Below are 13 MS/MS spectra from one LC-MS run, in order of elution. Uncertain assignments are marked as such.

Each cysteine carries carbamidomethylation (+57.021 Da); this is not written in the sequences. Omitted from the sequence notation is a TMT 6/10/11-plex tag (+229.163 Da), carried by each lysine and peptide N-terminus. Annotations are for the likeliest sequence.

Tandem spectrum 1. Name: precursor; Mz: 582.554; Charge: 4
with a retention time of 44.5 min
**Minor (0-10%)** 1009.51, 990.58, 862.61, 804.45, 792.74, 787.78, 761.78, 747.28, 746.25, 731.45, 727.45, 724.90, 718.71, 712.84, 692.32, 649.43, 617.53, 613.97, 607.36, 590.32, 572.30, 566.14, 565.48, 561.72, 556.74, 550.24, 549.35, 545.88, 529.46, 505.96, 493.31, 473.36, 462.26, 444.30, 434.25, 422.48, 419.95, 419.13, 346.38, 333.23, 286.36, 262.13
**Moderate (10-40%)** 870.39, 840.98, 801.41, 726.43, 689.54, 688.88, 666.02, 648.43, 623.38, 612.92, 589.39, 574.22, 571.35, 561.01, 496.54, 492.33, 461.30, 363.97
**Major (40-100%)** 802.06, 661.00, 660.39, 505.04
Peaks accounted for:
262.13  y2
333.23  y3
461.30  y4
589.39  y5
726.43  y6
363.97  y6++
505.04  y9++
561.01  y14+++
612.92  y16+++
492.33  b2
549.35  b3
648.43  b4
529.46  b7++
660.39  b9++
688.88  b10++
801.41  b12++
870.39  b13++
623.38  b14+++
666.02  b15+++
444.30  y4-NH3
571.35  y5-H2O
990.58  y9-H2O
462.26  y4 M+1
493.31  b2 M+1
550.24  b3 M+1
590.32  y5 M+1
649.43  b4 M+1
Call: FDGVPQR[+28.0313]FDGPQHQQASR
Confidence: very likely
Alternatives: none in contention
Theoretical neutral mass: 2326.1770 Da
Cleavages seen: 11 of 17
Protein: Pre-mRNA cleavage complex 2 protein Pcf11 (PCF11, O94913)
Location: 1087-1104
Species: Homo sapiens
Order not shown by the fragments: F1-D2, P5-R7, F8-D9, P11-Q12, S17-R18

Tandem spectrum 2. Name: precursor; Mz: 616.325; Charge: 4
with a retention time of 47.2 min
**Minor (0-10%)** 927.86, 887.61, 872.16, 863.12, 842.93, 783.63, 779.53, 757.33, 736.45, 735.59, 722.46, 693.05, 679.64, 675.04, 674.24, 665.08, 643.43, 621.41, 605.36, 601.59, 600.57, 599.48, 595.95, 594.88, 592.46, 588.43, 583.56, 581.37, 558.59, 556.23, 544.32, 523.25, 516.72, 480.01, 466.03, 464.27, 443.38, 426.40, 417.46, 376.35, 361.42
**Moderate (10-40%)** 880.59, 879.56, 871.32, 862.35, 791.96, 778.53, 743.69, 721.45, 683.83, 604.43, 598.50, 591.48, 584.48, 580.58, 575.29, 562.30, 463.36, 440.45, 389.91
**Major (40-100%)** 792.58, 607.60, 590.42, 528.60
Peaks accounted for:
621.41  y5
558.59  y9++
679.64  y11++
743.69  y12++
791.96  y13++
528.60  y13+++
842.93  y14++
871.32  y15++
443.38  b3
590.42  b4
721.45  b5
778.53  b6
879.56  b7
604.43  y5-NH3
562.30  y14+++ or a4
591.48  b4 M+1
722.46  b5 M+1
779.53  b6 M+1
880.59  b7 M+1
Call: AAAFMGTPQNQTHQQPHVLR picked at isotope +1
Confidence: near certain
Alternatives: none in contention
Theoretical neutral mass: 2460.2647 Da
Cleavages seen: 9 of 19
Protein: Treslin (TICRR, Q7Z2Z1)
Location: 1254-1273
Species: Homo sapiens
Order not shown by the fragments: A1-A3, N10-Q11, T12-Q15, P16-R20

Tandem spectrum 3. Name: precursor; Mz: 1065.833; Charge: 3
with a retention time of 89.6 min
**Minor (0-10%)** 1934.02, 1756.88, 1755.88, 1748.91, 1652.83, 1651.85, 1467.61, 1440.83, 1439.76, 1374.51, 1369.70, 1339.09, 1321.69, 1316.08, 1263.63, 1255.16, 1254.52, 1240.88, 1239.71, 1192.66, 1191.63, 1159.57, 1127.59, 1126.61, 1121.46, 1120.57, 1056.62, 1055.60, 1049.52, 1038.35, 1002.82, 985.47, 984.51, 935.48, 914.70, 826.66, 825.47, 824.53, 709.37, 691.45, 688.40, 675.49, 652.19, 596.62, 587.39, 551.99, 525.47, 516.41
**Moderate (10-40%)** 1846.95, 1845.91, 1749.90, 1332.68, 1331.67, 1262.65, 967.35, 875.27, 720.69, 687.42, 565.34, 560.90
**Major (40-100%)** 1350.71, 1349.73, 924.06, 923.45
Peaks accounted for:
687.42  y6
824.53  y7
984.51  y8
1055.60  y9
1126.61  y10
1239.71  y11
1439.76  y13
720.69  y13++
1651.85  y15
826.66  y15++
1748.91  y16
875.27  y16++
1845.91  y17
923.45  y17++
967.35  y18++
1002.82  y19++
1316.08  y27++
565.34  b3
709.37  b5
935.48  b7
1049.52  b9
525.47  b9++
1120.57  b10
560.90  b10++
1191.63  b11
1262.65  b12
1349.73  b13
1755.88  b17
691.45  b5-H2O
1331.67  b13-H2O
1321.69  a13
688.40  y6 M+1
825.47  y7 M+1
985.47  y8 M+1
1056.62  y9 M+1
1121.46  b10 M+1
1127.59  y10 M+1
1192.66  b11 M+1
1263.63  b12 M+1
1332.68  b13-H2O M+1
1350.71  b13 M+1
1440.83  y13 M+1
1652.83  y15 M+1
1756.88  b17 M+1
Call: GYDSGPEGGAAASPPPDAELAACHPAAWSR picked at isotope +1
Confidence: near certain
Alternatives: none in contention
Theoretical neutral mass: 3193.4726 Da
Cleavages seen: 17 of 29
Protein: Proline-rich protein 36 (PRR36, Q9H6K5)
Location: 1135-1164
Species: Homo sapiens
Order not shown by the fragments: G1-D3, S4-G5, P6-E7, P16-D17, A18-E19, P25-R30

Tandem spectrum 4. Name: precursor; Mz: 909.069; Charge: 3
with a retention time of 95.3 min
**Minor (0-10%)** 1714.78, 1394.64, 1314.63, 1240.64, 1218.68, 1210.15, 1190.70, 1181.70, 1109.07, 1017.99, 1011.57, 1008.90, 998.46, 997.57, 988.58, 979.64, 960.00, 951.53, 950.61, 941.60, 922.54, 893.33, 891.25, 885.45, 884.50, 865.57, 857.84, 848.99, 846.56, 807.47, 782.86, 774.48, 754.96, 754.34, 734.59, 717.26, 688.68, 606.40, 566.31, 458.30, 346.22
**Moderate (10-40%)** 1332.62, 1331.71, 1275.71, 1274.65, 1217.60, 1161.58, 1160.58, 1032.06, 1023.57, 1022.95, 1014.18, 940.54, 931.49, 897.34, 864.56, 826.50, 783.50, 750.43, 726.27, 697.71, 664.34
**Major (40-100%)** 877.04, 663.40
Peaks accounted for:
346.22  y4
566.31  y6
750.43  y8
807.47  y9
864.56  y10
1011.57  y11
1240.64  y14
1394.64  y16
697.71  y16++
726.27  y17++
754.96  y18++
783.50  y19++
893.33  y21++
950.61  y22++
606.40  b4
826.50  b6
940.54  b7
997.57  b8
1160.58  b9
1217.60  b10
1274.65  b11
1331.71  b12
1714.78  b17
931.49  b18++
960.00  b19++
988.58  b20++
1190.70  b24++
774.48  y19-H2O++
884.50  y21-H2O++
1314.63  b12-NH3
734.59  b14-H2O++
848.99  b17-H2O++
1181.70  b24-H2O++
1210.15  b25-H2O++
663.40  y7 or b5
922.54  b7-H2O or b18-H2O++
1022.95  b21-H2O++ or y23-H2O++
1032.06  y23++ or b21++
865.57  y10 M+1
1161.58  b9 M+1
1218.68  b10 M+1
1275.71  b11 M+1
1332.62  b12 M+1
Call: GFGDGYNGYGGGPGGGN[+0.9840]FGGSPGYGGGR
Confidence: very likely
Alternatives: none in contention
Theoretical neutral mass: 2724.1792 Da
Cleavages seen: 15 of 27
Protein: Heterogeneous nuclear ribonucleoproteins A2/B1 (HNRNPA2B1, P22626)
Location: 239-266
Species: Homo sapiens
Order not shown by the fragments: G1-D4, G5-Y6, P13-G14, G15-N17, S21-P22, G23-Y24, G25-R28

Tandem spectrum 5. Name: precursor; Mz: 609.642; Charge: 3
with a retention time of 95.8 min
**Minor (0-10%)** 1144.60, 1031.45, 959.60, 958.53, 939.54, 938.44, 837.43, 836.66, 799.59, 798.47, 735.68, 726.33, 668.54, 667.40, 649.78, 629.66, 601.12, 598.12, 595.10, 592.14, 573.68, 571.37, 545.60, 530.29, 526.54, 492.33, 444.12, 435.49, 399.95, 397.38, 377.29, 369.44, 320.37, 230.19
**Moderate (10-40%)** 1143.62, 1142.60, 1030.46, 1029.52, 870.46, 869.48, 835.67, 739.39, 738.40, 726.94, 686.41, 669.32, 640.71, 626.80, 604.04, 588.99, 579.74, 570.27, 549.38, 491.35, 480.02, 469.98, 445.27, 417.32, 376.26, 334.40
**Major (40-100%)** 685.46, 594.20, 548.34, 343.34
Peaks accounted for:
376.26  y1
491.35  y2
548.34  y3
685.46  y4
343.34  y4++
798.47  y5
399.95  y5++
958.53  y6
480.02  y6++
545.60  y7++
629.66  y9++
570.27  b3
738.40  b5
869.48  b6
435.49  b6++
1029.52  b7
1142.60  b8
640.71  b9++
726.33  b11++
530.29  y3-H2O
1143.62  y8-NH3
334.40  b4++ or y4-H2O++
604.04  precursor-H2O+++
377.29  y1 M+1
492.33  y2 M+1
549.38  y3 M+1
571.37  b3 M+1
686.41  y4 M+1
1144.60  y8-NH3 M+1
Call: D[-18.0106]GWPAMCIHGDK
Confidence: very likely
Alternatives: none in contention
Theoretical neutral mass: 1825.9009 Da
Cleavages seen: 8 of 11
Protein: Probable ATP-dependent RNA helicase DDX17 (DDX17, Q92841)
Location: 441-452
Species: Homo sapiens
Order not shown by the fragments: D1-W3, P4-A5

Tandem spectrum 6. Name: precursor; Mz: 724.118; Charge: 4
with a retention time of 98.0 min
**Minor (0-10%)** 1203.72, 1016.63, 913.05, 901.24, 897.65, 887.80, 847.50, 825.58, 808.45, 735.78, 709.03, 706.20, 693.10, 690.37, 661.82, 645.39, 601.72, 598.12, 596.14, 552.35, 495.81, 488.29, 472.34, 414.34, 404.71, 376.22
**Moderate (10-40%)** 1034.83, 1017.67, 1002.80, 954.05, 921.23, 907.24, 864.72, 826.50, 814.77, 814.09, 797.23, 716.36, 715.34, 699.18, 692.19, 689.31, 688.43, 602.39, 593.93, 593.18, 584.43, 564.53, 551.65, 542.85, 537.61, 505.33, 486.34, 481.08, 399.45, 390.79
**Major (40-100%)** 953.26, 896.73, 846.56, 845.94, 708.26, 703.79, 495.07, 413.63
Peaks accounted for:
505.33  y5
845.94  y13++
564.53  y13+++
896.73  y14++
598.12  y14+++
953.26  y15++
1034.83  y16++
735.78  y17+++
689.31  b4
826.50  b5
413.63  b5++
495.07  b6++
1203.72  b8
907.24  b20+++
808.45  b5-H2O
602.39  b8++ or y6-NH3
797.23  b16+++ or y12++
690.37  b4 M+1
Call: ICAN[+0.9840]HYITPMM[+15.9949]ELKPNAGSDR
Confidence: toss-up
Alternatives: ICAN[+0.9840]HYITPM[+15.9949]MELKPNAGSDR [toss-up]
The fragments leave the site open.
Protein: Ran-specific GTPase-activating protein (RANBP1, P43487)
Location: 98-118
Species: Homo sapiens

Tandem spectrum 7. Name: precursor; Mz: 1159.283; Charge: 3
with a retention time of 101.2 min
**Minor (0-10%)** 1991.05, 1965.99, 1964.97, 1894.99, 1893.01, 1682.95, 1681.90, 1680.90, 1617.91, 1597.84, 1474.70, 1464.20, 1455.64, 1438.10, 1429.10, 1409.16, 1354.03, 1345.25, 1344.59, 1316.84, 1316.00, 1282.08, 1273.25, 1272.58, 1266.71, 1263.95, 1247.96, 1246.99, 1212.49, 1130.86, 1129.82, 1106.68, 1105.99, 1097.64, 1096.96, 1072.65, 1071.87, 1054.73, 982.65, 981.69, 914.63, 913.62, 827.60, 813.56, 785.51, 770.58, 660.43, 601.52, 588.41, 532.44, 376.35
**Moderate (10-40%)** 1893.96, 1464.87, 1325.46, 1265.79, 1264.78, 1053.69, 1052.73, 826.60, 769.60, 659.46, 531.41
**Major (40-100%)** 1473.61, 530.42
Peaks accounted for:
376.35  y1
530.42  y3
601.52  y4
769.60  y6
826.60  y7
913.62  y8
588.41  b4
659.46  b5
813.56  b7
981.69  b9
1052.73  b10
1264.78  b12
1316.00  b29-H2O++
531.41  y3 M+1
660.43  b5 M+1
770.58  y6 M+1
827.60  y7 M+1
914.63  y8 M+1
982.65  b9 M+1
1265.79  b12 M+1
Call: VTASAPGPAAPDPPGTGASGATVVSGSASGPAAPGK picked at isotope +2
Confidence: very likely
Alternatives: none in contention
Theoretical neutral mass: 3472.8204 Da
Cleavages seen: 12 of 35
Protein: Transcription initiation factor TFIID subunit 5 (TAF5, Q15542)
Location: 151-186
Species: Homo sapiens
Order not shown by the fragments: V1-S4, P6-G7, P8-A9, P11-D12, P13-A28, P31-A32, P34-G35

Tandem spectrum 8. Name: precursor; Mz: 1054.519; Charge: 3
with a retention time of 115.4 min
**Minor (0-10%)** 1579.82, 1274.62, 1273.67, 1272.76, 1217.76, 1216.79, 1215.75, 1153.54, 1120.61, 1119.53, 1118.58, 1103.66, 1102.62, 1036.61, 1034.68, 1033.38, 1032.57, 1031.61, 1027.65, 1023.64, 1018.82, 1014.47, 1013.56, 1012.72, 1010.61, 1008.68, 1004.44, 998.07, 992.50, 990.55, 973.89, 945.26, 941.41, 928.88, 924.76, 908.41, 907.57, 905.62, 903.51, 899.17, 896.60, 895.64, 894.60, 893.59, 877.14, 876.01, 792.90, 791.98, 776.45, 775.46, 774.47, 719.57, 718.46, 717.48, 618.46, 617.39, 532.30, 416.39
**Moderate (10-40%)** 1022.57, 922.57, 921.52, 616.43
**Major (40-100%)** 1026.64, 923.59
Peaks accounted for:
532.30  y4
1118.58  y10
895.64  y17++
1102.62  b9
1215.75  b10
1272.76  b11
791.98  b14++
416.39  a2
1103.66  b9 M+1
1273.67  b11 M+1
Call: TLNAEGTDALGPNVDGTSVSPGDTEPM[+15.9949]IR picked at isotope +2
Confidence: very likely
Alternatives: none in contention
Theoretical neutral mass: 3158.5240 Da
Cleavages seen: 7 of 28
Protein: Cytospin-B (SPECC1, Q5M775)
Location: 199-227
Species: Homo sapiens
Order not shown by the fragments: T1-A9, N13-V14, D15-V19, S20-E25, P26-R29

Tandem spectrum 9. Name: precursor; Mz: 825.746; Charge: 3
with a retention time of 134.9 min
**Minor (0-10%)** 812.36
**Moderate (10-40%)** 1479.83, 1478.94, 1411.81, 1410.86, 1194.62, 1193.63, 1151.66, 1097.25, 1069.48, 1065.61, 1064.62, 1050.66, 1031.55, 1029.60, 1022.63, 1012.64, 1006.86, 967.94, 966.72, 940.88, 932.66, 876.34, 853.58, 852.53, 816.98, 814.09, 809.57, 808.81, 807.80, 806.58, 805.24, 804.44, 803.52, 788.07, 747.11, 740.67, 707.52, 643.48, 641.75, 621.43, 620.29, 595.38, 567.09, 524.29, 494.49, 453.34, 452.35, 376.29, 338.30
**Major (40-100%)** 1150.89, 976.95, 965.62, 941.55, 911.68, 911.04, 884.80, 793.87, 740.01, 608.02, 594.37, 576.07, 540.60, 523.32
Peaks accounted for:
338.30  y2
452.35  y3
523.32  y4
594.37  y5
707.52  y6
1064.62  y9
1193.63  y10
812.36  y15++
494.49  b2
852.53  b6
965.62  b7
1022.63  b8
576.07  b10++
641.75  b11++
1410.86  b12
884.80  b15++
976.95  b17++
1150.89  b20++
804.44  y7-H2O
567.09  b10-H2O++
453.34  y3 M+1
524.29  y4 M+1
595.38  y5 M+1
805.24  y7-H2O M+1
966.72  b7 M+1
1065.61  y9 M+1
1411.81  b12 M+1
Call: TYSTGLLGGAMENQDIAANYR picked at isotope +1
Confidence: very likely
Alternatives: TYSTGLLGGAMEN[+0.9840]QDIAANYR [long shot]
The 1 Da shift has two readings: isotope or deamidation.
Theoretical neutral mass: 2473.2110 Da
Cleavages seen: 13 of 20
Protein: DDB1- and CUL4-associated factor 1 (DCAF1, Q9Y4B6)
Location: 145-165
Species: Homo sapiens
Order not shown by the fragments: T1-Y2, S3-L6, G9-A10, N13-D15

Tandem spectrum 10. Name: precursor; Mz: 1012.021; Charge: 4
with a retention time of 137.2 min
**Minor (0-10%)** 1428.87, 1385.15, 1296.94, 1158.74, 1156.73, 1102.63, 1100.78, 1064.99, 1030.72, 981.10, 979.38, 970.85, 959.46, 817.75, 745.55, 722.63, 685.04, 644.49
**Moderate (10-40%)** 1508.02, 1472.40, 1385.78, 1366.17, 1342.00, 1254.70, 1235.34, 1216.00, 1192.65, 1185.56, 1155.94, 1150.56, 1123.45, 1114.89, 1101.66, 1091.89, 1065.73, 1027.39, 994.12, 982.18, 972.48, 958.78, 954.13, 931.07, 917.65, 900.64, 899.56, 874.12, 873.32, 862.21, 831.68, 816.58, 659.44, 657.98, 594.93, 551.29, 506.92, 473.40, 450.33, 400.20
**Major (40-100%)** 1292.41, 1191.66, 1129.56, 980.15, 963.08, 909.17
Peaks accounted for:
473.40  y2
659.44  y4
972.48  y7
657.98  y10++
909.17  y15++
958.78  y16++
1027.39  y17++
1091.89  y18++
1155.94  y19++
1191.66  y20++
1292.41  y22++
1342.00  y23++
1428.87  y25++
1508.02  y27++
1100.78  y30+++
1216.00  y33+++
400.20  b2
644.49  b4
745.55  b5
816.58  b6
917.65  b7
1030.72  b8
1064.99  b19++
1114.89  b20++
1150.56  b21++
1366.17  b25++
1129.56  b31+++
899.56  b7-H2O
551.29  y8++ or b9++
982.18  b27+++ or y26+++
1101.66  y8 or b9
1235.34  y21++ or b23-H2O++
1472.40  y26++ or b27++
Call: GIPFTATLASSSVNSAEEHVASTNEGREPTDSVPK picked at isotope +1
Confidence: near certain
Alternatives: none in contention
Theoretical neutral mass: 4043.0489 Da
Cleavages seen: 20 of 34
Protein: DNA excision repair protein ERCC-5 (ERCC5, P28715)
Location: 439-473
Species: Homo sapiens
Order not shown by the fragments: G1-I2, P3-F4, A9-S10, N14-S15, S22-E25, G26-E28, P29-D31, S32-V33, P34-K35

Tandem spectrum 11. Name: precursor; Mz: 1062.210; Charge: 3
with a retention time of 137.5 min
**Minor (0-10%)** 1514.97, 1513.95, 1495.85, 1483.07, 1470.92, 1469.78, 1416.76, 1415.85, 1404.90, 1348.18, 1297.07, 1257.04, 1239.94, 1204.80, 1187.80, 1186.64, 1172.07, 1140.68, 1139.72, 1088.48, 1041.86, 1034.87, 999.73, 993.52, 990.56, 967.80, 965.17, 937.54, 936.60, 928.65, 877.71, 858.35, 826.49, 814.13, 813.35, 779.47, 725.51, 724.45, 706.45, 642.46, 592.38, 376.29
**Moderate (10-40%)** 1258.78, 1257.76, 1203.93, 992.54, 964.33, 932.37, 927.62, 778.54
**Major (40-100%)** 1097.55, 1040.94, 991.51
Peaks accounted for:
778.54  y5
990.56  y7
1186.64  y9
1257.76  y10
1469.78  y12
1239.94  y21++
936.60  y24+++
706.45  b4
964.33  b15++
1203.93  b20++
1297.07  b22++
991.51  b7 or y16++
1097.55  b18++ or y18++
779.47  y5 M+1
1187.80  y9 M+1
1258.78  y10 M+1
1470.92  y12 M+1
Call: M[+15.9949]ISEGLDPDLLERPDAPVPDGESEK picked at isotope +1
Confidence: near certain
Alternatives: none in contention
Theoretical neutral mass: 3182.6059 Da
Cleavages seen: 8 of 24
Protein: WASH complex subunit 3 (WASHC3, Q9Y3C0)
Location: 156-180
Species: Homo sapiens
Order not shown by the fragments: I2-E4, G5-R13, P14-D15, P17-V18, P19-D20, G21-E22, S23-K25

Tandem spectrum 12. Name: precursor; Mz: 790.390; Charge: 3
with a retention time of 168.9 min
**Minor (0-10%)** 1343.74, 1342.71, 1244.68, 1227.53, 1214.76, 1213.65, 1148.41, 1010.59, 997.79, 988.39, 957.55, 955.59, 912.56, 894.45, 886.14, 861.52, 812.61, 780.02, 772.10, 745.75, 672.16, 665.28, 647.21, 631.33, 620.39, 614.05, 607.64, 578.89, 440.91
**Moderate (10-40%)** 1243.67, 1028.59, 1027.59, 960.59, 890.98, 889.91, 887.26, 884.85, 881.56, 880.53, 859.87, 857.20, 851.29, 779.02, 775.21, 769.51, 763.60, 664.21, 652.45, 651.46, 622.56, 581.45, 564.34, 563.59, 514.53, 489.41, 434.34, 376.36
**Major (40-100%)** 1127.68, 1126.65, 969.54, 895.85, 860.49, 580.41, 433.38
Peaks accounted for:
376.36  y1
433.38  y2
580.41  y3
651.46  y4
912.56  y6
578.89  y8++
1243.67  y9
622.56  y9++
620.39  b4
880.53  b6
1126.65  b8
1213.65  b9
607.64  b9++
859.87  b13++
895.85  b14++
997.79  b16++
894.45  y6-H2O
514.53  y7++ or b7++
1027.59  y7 or b7
434.34  y2 M+1
581.45  y3 M+1
652.45  y4 M+1
881.56  b6 M+1
1244.68  y9 M+1
Call: DFAGPYFVSEDNM[+15.9949]AFGK
Confidence: near certain
Alternatives: none in contention
Theoretical neutral mass: 2368.1451 Da
Cleavages seen: 9 of 16
Protein: Transmembrane protein 222 (TMEM222, Q9H0R3)
Location: 85-101
Species: Homo sapiens
Order not shown by the fragments: D1-G4, P5-Y6, F7-V8, E10-D11, N12-M13

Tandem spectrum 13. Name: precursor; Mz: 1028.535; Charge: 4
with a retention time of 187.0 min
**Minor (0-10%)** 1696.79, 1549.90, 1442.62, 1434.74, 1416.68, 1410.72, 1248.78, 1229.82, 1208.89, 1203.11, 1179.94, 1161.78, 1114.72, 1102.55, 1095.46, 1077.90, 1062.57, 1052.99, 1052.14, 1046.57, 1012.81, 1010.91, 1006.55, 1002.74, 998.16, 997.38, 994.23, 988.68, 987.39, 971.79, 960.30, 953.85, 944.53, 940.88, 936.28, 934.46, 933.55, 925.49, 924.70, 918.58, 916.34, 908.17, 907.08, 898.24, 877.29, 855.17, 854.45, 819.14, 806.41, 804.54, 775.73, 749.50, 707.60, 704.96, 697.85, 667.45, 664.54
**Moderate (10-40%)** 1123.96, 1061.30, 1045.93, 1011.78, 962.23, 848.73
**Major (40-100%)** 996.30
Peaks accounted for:
1549.90  y12
819.14  y13++
996.30  y17++
1045.93  y18++
1095.46  y19++
1123.96  y20++
1208.89  y22++
804.54  b6
918.58  b7
848.73  b15++
962.23  b18++
1011.78  b19++
1061.30  b20++
1416.68  b13-H2O
Call: GAGFNQNN[+0.9840]GAGSENFGLGVVPVSASPSSVEVHPVLEK
Confidence: likely
Alternatives: GAGFNQNNGAGSEN[+0.9840]FGLGVVPVSASPSSVEVHPVLEK [long shot]
The fragments leave the site open.

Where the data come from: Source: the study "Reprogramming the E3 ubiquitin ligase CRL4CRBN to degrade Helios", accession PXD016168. Derived from Homo sapiens. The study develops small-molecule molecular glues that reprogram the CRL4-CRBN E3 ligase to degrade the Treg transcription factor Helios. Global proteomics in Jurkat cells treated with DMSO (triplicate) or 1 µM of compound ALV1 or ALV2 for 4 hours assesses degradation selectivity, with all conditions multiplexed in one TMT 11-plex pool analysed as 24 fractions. Sample conditions: run type: fraction series; strain: Jurkat; material: cells; health: T-cell acute lymphoblastic leukemia cell line; time: 4 hours; tmt channels: vehicle (DMSO) x3, ALV1 1 µM, ALV2 1 µM; fraction: 12. Proteolytic enzyme: trypsin. The mass spectrometer used was Orbitrap Fusion Lumos, with CID as the fragmentation method. Expect fragment mass errors of up to 0.5 m/z.